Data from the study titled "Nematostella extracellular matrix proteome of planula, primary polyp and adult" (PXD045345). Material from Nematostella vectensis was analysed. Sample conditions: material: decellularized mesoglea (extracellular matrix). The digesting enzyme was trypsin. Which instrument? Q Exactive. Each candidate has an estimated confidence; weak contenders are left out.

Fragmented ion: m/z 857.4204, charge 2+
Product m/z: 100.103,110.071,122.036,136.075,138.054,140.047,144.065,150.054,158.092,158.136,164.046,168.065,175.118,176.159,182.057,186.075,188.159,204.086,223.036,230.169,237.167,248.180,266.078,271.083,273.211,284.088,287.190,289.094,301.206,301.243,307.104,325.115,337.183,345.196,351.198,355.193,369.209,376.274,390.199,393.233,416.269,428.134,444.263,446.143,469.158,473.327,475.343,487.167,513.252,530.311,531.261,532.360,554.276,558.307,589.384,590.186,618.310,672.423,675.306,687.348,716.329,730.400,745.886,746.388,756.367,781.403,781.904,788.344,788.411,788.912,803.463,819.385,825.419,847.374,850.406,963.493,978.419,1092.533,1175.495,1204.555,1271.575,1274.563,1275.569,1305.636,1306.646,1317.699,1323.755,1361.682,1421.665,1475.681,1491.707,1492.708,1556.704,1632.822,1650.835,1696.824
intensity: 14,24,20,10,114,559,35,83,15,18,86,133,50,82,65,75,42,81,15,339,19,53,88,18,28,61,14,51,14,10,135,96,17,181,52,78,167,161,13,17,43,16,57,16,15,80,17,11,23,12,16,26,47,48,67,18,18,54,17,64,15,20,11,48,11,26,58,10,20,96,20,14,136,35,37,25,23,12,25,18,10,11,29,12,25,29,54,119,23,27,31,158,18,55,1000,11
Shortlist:
1. (tmt)-DVNEC(cam)MM(ox)GGVK(tmt), favoured, 80%
2. (tmt)-DVNEC(cam)M(ox)MGGVK(tmt), outside chance, 5%
Source protein: Uncharacterized protein (NEMVEDRAFT_v1g163197, A7RVK5)
Taxon: Nematostella vectensis
Ion assignments for the leading candidate: {"whole tag": 230.169, "b(1)": 345.196, "y(1)": 376.274, "prec-CH4SO^2+": 825.419, "y(4)": 589.384, "b(4)": 687.348, "b(2)": 444.263, "y(5)-CH4SO": 672.423, "b(3)": 558.307, "a(2)": 416.269, "b(5)": 847.374, "y(3)": 532.360, "y(7)-CH4SO": 963.493, "b(9)-CH4SO": 1175.495, "b(6)": 978.419, "y(6)-CH4SO": 803.463, "y(2)": 475.343, "a(5)": 819.385, "y(10)-CH4SO": 1305.636, "a(3)": 530.311, "y(8)-CH4SO": 1092.533, "b(10)-CH4SO": 1274.563}